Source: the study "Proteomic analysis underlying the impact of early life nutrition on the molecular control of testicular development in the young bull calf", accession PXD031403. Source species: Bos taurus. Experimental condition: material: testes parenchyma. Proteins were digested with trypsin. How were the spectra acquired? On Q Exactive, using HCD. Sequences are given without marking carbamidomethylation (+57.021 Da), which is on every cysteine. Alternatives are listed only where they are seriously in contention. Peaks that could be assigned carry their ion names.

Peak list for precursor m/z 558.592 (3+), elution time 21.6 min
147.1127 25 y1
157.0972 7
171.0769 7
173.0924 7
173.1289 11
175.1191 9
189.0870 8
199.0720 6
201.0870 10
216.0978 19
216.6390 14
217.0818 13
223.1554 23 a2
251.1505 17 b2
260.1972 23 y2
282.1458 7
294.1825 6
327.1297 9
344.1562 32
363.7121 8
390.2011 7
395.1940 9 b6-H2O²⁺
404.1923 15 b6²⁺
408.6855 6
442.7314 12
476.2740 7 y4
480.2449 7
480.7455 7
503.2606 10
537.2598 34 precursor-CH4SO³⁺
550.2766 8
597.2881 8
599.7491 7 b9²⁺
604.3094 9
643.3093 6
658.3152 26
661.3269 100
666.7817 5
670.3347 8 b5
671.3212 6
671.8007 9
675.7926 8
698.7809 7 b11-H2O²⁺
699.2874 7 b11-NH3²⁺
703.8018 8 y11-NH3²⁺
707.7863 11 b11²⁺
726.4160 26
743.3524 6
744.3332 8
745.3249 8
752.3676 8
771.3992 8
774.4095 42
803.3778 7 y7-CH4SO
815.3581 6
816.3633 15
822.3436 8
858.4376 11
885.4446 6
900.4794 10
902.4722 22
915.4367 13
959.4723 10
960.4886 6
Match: HIQQYHM(+15.99)EDSEIK
Probability: 99%
Other possibilities: none in contention
Chemical formula: C71H108N20O25S
Theoretical neutral mass: 1672.7515 Da
Matched intensity: 25%
Bond coverage: 6 of 12
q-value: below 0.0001
From protein: Protein OS-9 (OS9, Q3MHX6)
Taxon: Bos taurus
Likely co-fragmented peptide: TNQIGTVNDR (2+), giving y1 175.12, b2 216.10, b3 344.16, y4 503.26, y5 604.31, y6 661.33, y7 774.41, y8 902.47